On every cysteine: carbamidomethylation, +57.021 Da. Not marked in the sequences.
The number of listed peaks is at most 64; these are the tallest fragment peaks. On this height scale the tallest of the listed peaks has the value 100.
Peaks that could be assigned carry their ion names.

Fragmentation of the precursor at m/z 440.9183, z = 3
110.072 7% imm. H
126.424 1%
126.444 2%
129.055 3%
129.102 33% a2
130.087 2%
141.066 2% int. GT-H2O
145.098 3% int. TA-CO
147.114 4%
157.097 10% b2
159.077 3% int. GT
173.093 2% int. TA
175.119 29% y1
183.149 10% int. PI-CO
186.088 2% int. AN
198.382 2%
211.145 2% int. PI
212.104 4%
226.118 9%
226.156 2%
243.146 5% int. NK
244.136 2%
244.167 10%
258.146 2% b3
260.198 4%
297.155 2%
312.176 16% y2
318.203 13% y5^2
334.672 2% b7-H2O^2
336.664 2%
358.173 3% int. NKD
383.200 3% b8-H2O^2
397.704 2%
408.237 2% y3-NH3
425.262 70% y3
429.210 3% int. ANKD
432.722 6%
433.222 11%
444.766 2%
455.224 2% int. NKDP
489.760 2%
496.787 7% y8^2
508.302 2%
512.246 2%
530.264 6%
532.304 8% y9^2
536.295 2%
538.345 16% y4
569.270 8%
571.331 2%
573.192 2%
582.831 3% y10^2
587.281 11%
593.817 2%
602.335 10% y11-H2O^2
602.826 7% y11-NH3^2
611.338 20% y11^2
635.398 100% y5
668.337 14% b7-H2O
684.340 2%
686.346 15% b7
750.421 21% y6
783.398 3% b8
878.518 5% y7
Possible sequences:
- VGTANKDPILHR (confidence 0.99)
Chemical formula: C57H97N19O17
Monoisotopic mass: 1319.7310 Da
Precursor error: +1.6 ppm
Matched intensity: 80%
Bonds covered: 11 of 11
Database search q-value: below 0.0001
From protein: DASH complex subunit ASK1 (SMACR_01708, A0A8S9A347)
Observed mass: 1319.733 Da

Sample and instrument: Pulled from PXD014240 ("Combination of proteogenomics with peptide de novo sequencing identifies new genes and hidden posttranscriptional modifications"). Origin (species): Sordaria macrospora. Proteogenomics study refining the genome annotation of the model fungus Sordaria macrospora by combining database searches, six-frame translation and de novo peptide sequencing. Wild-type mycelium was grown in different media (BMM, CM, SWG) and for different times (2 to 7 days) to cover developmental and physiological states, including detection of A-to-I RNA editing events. Cleaved with trypsin.